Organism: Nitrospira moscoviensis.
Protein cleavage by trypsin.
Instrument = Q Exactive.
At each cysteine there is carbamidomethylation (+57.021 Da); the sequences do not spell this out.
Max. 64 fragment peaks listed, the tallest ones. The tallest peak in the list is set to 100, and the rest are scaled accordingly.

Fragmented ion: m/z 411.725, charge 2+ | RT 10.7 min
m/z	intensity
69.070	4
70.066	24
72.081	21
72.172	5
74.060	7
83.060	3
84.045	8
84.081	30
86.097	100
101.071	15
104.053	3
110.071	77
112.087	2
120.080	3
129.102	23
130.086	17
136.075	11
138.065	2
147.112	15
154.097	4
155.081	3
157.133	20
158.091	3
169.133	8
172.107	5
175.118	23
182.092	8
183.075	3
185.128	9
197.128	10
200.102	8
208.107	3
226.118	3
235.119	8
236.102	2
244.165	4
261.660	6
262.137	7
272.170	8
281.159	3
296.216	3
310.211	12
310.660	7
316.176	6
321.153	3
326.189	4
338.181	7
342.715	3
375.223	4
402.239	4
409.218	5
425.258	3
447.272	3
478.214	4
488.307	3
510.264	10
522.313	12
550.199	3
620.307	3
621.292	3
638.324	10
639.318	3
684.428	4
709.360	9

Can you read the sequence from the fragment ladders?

The 2+ precursor ion, m/z 411.725, has neutral mass 821.435 Da.

y series, C-terminal residue first, counted from water plus a proton (19.018):
y1 175.118: +156.100 = R
y2 338.181: +163.063 = Y
y3 409.218: +71.037 = A
y4 510.264: +101.046 = T
y5 638.324: +128.060 = Q
y6 709.360: +71.036 = A
Last y ion to whole peptide (MH+): 113.08 = L/I

The peptide assignment is IAQTAYR, for which the calculated mass is 821.440 Da. Telling L from I takes more than these masses.

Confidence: 99%
Fragment assignments: L/I immonium (86.10) | y1 (175.12) | a2 (157.13) | Q immonium (101.07) | Y immonium (136.08) | y4 (510.26) | y5 (638.32) | y6 (709.36) | b2 (185.13) | Q-NH3 immonium (84.05) | T immonium (74.06) | y2 (338.18) | y5-H2O++ (310.66) | y3 (409.22) | y1-NH3 (158.09) | y2-NH3 (321.15) | y5-NH3 (621.29) | y5-H2O (620.31) | R-NH3 immonium (112.09)
Probable second peptide in the scan: HPVLIDK (2+, m/z 411.25): y1 (147.11) | b2 (235.12) | y2 (262.14) | y3 (375.22) | b4 (447.27) | y4 (488.31) | y6 (684.43)